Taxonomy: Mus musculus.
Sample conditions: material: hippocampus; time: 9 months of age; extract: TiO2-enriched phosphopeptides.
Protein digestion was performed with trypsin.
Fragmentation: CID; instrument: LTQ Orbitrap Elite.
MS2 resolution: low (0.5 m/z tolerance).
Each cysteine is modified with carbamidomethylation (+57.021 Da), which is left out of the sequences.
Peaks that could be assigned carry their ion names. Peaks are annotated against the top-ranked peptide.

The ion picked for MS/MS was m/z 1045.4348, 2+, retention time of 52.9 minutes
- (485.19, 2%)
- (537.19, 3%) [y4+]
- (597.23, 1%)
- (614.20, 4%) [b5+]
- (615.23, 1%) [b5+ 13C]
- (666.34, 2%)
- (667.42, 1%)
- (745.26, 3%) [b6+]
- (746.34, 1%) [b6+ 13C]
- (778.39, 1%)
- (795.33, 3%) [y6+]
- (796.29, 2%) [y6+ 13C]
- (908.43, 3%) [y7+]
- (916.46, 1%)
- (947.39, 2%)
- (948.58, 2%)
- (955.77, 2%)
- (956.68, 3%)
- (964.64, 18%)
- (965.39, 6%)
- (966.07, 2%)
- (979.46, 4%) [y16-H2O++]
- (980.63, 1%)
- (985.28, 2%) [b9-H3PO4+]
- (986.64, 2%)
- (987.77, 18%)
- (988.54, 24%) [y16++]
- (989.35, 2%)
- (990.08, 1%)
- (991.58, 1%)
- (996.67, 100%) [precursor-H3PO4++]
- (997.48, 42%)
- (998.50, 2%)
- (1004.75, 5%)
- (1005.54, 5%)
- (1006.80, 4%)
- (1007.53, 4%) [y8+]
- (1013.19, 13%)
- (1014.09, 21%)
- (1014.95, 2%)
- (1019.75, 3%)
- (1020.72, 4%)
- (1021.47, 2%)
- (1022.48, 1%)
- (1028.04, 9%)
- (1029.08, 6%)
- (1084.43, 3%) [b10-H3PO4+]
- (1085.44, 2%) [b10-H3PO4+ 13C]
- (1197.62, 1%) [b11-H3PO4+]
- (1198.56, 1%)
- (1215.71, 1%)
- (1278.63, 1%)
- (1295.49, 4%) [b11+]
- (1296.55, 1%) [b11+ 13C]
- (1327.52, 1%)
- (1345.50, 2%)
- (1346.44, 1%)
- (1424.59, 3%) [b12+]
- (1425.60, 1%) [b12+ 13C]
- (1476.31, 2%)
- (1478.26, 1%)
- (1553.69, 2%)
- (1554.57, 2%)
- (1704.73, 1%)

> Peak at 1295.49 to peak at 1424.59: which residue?
A residue mass of 129.04, that of glutamate (E), matches the observed gap of 129.10.

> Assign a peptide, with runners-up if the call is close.
NRDVEMGNS[+79.9663]VIEENEM[+15.9949]K
Confidence: very high, 99%

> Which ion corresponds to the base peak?
m/z 996.67: precursor-H3PO4++, the whole peptide after loss of phosphoric acid.

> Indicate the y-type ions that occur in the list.
y4, y6, y7, y8 and y16.

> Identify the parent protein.
Excitatory amino acid transporter 1 (Slc1a3, P56564), residues 504 to 520.

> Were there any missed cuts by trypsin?
1, after R2.